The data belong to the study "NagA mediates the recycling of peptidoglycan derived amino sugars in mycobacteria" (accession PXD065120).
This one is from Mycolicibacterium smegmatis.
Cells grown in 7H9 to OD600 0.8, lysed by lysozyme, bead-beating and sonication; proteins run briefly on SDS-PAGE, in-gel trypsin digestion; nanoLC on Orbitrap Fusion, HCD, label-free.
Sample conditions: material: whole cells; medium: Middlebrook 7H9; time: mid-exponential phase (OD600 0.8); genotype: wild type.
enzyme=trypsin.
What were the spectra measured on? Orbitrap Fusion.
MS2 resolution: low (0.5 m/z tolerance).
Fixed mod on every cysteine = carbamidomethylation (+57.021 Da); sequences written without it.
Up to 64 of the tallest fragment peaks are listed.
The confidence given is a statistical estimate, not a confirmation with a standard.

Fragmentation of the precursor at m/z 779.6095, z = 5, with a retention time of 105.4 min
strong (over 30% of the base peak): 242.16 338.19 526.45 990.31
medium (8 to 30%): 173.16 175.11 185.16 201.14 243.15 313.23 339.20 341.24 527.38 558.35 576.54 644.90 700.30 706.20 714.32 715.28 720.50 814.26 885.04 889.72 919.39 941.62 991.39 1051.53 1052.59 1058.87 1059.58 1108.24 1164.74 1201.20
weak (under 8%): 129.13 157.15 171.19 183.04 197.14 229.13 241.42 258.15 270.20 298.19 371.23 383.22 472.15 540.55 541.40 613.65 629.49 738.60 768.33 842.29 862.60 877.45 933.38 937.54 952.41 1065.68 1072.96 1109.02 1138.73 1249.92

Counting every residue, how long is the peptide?
It has 37 residues.

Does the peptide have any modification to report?
No, none.

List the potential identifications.
AGLVTSLGFGHVSGLVALVHPEAFIAALDPSEREDYR, 99%

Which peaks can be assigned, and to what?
{"b2": 129.13, "y1-H2O": 157.15, "y1": 175.11, "b3": 242.16, "a4": 313.23, "y2": 338.19, "b4": 341.24, "y8^2": 526.45, "y18^3": 706.20, "y25^3": 919.39, "y16^2": 941.62, "y17^2": 990.31, "y8": 1051.53, "y8 isotope": 1052.59, "y18^2": 1058.87, "y19^2": 1108.24, "y20^2": 1164.74}

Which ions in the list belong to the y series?
y1, y2, y8, y16, y17, y18, y19, y20 and y25.